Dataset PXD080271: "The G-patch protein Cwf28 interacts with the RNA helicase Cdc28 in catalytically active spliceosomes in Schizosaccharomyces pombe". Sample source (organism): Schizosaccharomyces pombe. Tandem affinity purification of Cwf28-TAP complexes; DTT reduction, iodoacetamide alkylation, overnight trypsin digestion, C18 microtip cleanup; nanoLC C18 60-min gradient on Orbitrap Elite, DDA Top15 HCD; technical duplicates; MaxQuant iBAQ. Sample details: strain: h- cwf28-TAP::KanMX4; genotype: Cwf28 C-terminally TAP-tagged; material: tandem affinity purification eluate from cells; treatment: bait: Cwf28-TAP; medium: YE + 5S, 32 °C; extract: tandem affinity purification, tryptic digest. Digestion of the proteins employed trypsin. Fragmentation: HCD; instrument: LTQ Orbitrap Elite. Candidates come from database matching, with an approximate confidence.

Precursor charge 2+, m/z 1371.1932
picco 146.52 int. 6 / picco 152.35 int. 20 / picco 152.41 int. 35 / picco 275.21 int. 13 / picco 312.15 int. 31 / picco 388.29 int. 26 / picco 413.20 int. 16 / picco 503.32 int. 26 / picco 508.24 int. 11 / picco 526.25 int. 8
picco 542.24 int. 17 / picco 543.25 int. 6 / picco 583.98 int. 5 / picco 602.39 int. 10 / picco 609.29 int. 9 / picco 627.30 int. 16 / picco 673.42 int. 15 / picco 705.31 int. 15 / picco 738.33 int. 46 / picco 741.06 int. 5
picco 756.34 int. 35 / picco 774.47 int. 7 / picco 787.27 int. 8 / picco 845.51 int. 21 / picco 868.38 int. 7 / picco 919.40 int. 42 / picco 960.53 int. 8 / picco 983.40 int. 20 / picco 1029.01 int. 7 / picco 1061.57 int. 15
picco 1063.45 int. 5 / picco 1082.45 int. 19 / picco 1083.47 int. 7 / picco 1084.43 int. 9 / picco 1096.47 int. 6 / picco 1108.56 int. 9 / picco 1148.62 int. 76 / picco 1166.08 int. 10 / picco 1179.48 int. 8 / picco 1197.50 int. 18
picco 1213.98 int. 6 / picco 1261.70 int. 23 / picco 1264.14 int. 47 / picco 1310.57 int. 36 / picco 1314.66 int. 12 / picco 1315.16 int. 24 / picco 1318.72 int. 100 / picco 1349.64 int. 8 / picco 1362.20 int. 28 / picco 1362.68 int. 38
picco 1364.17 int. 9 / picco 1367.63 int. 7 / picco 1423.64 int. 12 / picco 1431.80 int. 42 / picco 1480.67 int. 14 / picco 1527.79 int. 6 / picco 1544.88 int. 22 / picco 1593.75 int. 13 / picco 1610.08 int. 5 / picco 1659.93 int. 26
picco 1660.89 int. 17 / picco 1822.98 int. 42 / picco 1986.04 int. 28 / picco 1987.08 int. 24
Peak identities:
275.21	y2 +KK
388.29	y3 +I
503.32	y4 +D
602.39	y5 +V
673.42	y6 +A
774.47	y7 +T
845.51	y8 +A
960.53	y9 +D
1061.57	y10 +T
1148.62	y11 +S
1261.70	y12 +I
1318.72	y13 +G
1431.80	y14 +L
1544.88	y15 +L
1659.93	y16 +D
1822.98	y17 +Y
1986.04	y18 +Y
1108.56	y20++ +TE
1166.08	y21++ +D
1264.14	y23++ +PV
1314.66	y24++ +T
312.15	b3 +(+42.01)-ATP
526.25	b5 +VD
627.30	b6 +T
756.34	b7 +E
919.40	b8 +Y
1082.45	b9 +Y
1197.50	b10 +D
1310.57	b11 +L
1423.64	b12 +L
1480.67	b13 +G
1593.75	b14 +I
508.24	b5-H2O
609.29	b6-H2O
738.33	b7-H2O
1179.48	b10-H2O
1362.20	p-H2O++
1362.68	p-NH3++
413.20	internal-TPVD
542.24	internal-PVDTE
705.31	internal-PVDTEY
1315.16	y24++ 13C
Peptide call: (+42.01)-ATPVDTEYYDLLGISTDATAVDIKK
Confidence: confident
PTMs: acetylation on the N-terminus | Calculated mass: 2740.3695 Da | Precursor mass error: +0.9 ppm | Explained intensity: 82%